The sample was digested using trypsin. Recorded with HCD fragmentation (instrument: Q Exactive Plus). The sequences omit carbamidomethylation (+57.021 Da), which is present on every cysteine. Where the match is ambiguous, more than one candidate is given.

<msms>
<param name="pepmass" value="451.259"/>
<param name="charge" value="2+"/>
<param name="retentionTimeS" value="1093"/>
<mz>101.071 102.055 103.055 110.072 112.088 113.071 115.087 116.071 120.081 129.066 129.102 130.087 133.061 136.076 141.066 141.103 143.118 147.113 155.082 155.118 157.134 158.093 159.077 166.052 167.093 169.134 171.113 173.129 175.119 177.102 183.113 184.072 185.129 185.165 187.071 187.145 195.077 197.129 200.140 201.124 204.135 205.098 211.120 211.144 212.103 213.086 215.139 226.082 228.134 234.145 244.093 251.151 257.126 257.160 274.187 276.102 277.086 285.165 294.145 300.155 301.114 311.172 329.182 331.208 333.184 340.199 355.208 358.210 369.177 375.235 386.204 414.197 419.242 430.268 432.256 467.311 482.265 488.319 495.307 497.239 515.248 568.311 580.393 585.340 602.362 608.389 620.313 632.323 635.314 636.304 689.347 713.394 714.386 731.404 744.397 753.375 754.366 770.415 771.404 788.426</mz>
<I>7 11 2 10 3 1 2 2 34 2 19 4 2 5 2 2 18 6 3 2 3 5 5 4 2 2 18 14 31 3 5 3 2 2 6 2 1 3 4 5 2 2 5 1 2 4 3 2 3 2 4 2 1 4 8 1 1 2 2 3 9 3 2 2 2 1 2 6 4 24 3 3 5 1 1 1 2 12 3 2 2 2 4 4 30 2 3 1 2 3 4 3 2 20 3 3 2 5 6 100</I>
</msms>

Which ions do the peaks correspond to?
immonium E: 102.055
immonium R-NH3: 112.088
a2: 143.118
y1-NH3: 158.093
internal-GE-CO: 159.077
b2: 171.113
internal-TV-CO: 173.129
y1: 175.119
internal-TV-H2O: 183.113
internal-GE: 187.071
internal-IT-CO: 187.145
internal-IT-H2O: 197.129
internal-NI-CO: 200.140
internal-TV: 201.124
internal-IT: 215.139
internal-EN-H2O: 226.082
internal-NI: 228.134
internal-EN: 244.093
y2-NH3: 257.160
y2: 274.187
b3: 300.155
internal-GEN: 301.114
internal-NIT-H2O: 311.172
internal-NIT: 329.182
y3-NH3: 358.210
y3: 375.235
y7-NH3²⁺: 386.204
b4: 414.197
y4: 488.319
y5-NH3: 585.340
y5: 602.362
y6-H2O: 713.394
y6: 731.404
y7-H2O: 770.415
y7-NH3: 771.404
y7: 788.426

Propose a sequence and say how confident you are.
IGENITVR - secure

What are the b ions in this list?
b2, b3 and b4.

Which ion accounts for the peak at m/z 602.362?
The ion at m/z 602.362 is y5, corresponding to the last 5 residues (NITVR), charge 1+.